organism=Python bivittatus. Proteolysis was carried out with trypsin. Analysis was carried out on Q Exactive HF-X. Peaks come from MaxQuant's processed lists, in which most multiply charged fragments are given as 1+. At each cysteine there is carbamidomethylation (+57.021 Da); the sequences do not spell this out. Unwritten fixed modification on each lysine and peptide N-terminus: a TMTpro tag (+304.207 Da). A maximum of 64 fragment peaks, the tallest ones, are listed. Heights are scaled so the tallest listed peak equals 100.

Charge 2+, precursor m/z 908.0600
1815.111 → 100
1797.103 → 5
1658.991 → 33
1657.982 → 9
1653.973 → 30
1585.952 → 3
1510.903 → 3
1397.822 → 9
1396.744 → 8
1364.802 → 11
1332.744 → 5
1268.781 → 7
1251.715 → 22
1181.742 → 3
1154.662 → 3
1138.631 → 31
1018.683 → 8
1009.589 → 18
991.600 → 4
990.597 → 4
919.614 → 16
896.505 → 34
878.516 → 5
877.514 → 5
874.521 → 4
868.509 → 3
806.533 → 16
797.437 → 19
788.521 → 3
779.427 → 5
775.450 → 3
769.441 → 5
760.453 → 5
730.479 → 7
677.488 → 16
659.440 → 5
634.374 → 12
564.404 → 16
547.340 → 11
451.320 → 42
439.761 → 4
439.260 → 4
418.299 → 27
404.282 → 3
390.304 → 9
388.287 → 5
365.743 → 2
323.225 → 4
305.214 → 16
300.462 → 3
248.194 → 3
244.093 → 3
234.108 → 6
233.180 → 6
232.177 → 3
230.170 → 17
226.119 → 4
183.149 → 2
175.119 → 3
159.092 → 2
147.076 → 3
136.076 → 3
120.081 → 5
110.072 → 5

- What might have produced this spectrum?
  IESYVIELLK (0.99)

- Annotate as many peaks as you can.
  136.076 Y immonium, 305.214 whole tag, 390.304 a1, 418.299 b1, 451.320 y1, 547.340 b2, 564.404 y2, 634.374 b3, 677.488 y3, 769.441 a4, 779.427 b4-18, 788.521 y4-18, 797.437 b4, 806.533 y4, 868.509 a5, 896.505 b5, 919.614 y5, 1009.589 b6, 1018.683 y6, 1138.631 b7, 1181.742 y7, 1251.715 b8, 1268.781 y8, 1364.802 b9, 1397.822 y9, 1815.111 parent